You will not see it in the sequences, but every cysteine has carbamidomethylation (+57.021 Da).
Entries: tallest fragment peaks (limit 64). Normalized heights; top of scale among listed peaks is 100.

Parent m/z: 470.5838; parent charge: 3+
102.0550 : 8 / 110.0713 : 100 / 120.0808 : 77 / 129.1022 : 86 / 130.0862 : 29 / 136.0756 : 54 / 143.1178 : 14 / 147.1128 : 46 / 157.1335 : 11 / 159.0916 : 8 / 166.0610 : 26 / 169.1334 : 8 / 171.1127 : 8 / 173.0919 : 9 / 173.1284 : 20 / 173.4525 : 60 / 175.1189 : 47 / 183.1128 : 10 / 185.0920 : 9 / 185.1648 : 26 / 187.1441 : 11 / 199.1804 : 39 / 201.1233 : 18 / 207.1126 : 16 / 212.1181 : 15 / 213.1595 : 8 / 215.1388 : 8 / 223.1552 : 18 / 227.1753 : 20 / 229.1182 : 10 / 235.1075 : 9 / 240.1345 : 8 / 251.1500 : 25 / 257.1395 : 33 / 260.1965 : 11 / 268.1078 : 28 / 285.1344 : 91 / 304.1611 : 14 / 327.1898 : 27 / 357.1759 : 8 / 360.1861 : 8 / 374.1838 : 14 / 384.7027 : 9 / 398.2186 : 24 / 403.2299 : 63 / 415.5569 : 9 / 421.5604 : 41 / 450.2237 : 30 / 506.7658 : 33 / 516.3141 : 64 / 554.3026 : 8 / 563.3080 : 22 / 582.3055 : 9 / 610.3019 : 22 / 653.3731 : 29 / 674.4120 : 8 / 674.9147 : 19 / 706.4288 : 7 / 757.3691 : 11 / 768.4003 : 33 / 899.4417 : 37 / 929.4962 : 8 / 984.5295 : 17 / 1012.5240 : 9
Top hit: FHLLMDHLVER (confidence 99%)
Elemental formula: C64H100N18O16S | Precursor mass error: +0.7 ppm | Intensity explained: 61% | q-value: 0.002 | From protein: Adenine phosphoribosyltransferase (apt, A0AA86AMH7) | Position in protein: 42-52 | Species: Sulfurospirillum multivorans | Observed mass: 1408.730 Da | Peptide ends: one end was not made by the enzyme
Peaks accounted for: [(175.12, "y1"), (304.16, "y2"), (403.23, "y3"), (516.31, "y4"), (653.37, "y5"), (327.19, "y5 2+"), (768.40, "y6"), (384.70, "y6 2+"), (899.44, "y7"), (450.22, "y7 2+"), (1012.52, "y8"), (506.77, "y8 2+"), (563.31, "y9 2+"), (421.56, "y10 3+"), (285.13, "b2"), (398.22, "b3"), (757.37, "b6"), (554.30, "y9-H2O 2+"), (257.14, "a2"), (185.16, "int(LV-CO)"), (199.18, "int(LL-CO)"), (201.12, "int(VE-CO)"), (213.16, "int(LV)"), (223.16, "int(HL-CO)"), (227.18, "int(LL)"), (229.12, "int(VE)"), (251.15, "int(HL)"), (102.06, "E immonium"), (110.07, "H immonium"), (120.08, "F immonium")]

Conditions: Species listed for the study: Sulfurospirillum multivorans and Sulfurospirillum cavolei NBRC 109482. The sample: material: cells; extract: crude extract, short SDS gel cleanup. The sample was digested using trypsin. Fragmentation by HCD; spectra measured on Orbitrap Fusion.